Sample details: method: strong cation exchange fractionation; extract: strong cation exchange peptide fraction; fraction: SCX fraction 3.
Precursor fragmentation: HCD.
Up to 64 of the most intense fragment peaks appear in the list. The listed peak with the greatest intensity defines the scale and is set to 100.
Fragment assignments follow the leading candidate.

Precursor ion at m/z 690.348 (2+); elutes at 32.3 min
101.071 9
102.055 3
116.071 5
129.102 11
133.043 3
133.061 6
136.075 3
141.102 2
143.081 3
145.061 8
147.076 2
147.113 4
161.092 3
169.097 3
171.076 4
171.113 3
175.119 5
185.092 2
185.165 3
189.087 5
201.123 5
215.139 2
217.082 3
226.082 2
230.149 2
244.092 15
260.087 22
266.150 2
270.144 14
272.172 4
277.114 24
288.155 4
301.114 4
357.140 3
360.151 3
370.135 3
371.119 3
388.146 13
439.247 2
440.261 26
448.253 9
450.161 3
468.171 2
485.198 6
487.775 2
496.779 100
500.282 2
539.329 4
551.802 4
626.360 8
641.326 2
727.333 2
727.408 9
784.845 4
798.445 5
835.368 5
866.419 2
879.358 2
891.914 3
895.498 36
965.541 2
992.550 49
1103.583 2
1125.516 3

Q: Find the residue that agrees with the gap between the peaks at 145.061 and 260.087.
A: The spacing of 115.026 matches aspartate (D), whose residue mass is 115.027.

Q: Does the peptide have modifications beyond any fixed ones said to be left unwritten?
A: No modification to report.

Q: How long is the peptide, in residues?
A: It contains 14 residues.

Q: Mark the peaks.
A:
mz,ion
175.12,y1 +R
272.17,y2 +P
440.26,y4 +PA
539.33,y5 +V
626.36,y6 +S
727.41,y7 +T
798.45,y8 +A
895.50,y9 +P
448.25,y9^2
992.55,y10 +P
496.78,y10^2
145.06,b2 +SG
260.09,b3 +D
388.15,b4 +Q
485.20,b5 +P
439.25,y9-18^2
487.78,y10-18^2
1103.58,y11-17
551.80,y11-18^2
370.14,b4-18
371.12,b4-17
468.17,b5-17
360.15,a4
141.10,int PA-28
161.09,int TS-28
169.10,int PA
171.08,int TS-18
189.09,int TS
244.09,int DQ
266.15,int PPA
270.14,int PAT
288.16,int TSV
301.11,int GDQ
101.07,imm(Q)

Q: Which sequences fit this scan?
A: SGDQPPATSVPAPR (confidence 99%)

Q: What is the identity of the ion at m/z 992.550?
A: m/z 992.550 is y10: the last 10 residues (PPATSVPAPR), charge 1+.

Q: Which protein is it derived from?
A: Nesprin-2 (SYNE2, Q8WXH0), residues 6785 to 6798.